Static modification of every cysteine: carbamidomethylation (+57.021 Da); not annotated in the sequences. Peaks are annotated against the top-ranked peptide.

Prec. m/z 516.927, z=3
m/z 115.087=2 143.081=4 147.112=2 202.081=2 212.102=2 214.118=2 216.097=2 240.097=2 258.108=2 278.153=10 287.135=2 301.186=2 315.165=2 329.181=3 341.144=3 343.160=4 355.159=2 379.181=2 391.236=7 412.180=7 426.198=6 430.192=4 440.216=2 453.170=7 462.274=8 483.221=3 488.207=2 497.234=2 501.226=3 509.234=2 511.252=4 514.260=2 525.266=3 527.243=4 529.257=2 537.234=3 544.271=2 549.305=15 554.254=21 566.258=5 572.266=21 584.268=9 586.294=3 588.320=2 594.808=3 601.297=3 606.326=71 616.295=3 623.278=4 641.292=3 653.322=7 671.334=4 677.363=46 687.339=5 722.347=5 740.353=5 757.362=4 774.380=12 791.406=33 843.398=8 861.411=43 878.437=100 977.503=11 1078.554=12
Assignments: y1+ = 147.112 | y2+ = 278.153 | y3+ = 391.236 | y4+ = 462.274 | y5+ = 549.305 | y6+ = 606.326 | y7+ = 677.363 | y8+ = 791.406 | y9+ = 878.437 | y10+ = 977.503 | y11+ = 1078.554 | b2+ = 143.081 | b3+ = 214.118 | b4+ = 343.160 | b6+ = 572.266 | b7+ = 671.334 | y6-H2O+ = 588.320 | y8-NH3+ = 774.380 | y9-NH3+ = 861.411 | y12-H2O++ = 594.808 | b6-H2O+ = 554.254 | b7-H2O+ = 653.322 | b8-H2O+ = 740.353 | a2+ = 115.087 | a4+ = 315.165 | a6+ = 544.271 | precursor-NH3+++ = 511.252 | internal SN = 202.081 | internal AGS = 216.097 | internal EQ-H2O = 240.097 | internal EQ = 258.108 | internal AGSA = 287.135 | internal QTV = 329.181 | internal AEQT = 430.192
Peptide: AAAEQTVSNAGSAIMK
P(correct): 99%
Calculated mass: 1547.7614 Da
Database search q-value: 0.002
Precursor neutral mass: 1547.759 Da
Order not shown by the fragments: none

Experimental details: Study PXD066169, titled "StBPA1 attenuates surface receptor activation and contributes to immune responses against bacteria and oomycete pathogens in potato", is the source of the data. Source organism: Solanum tuberosum. Recorded for this sample: material: recombinant protein (GST-StBPA) in vitro kinase reaction; treatment: MBP-StBAK1 kinase domain. The protein sample was treated with trypsin for digestion. MS instrument: Q Exactive.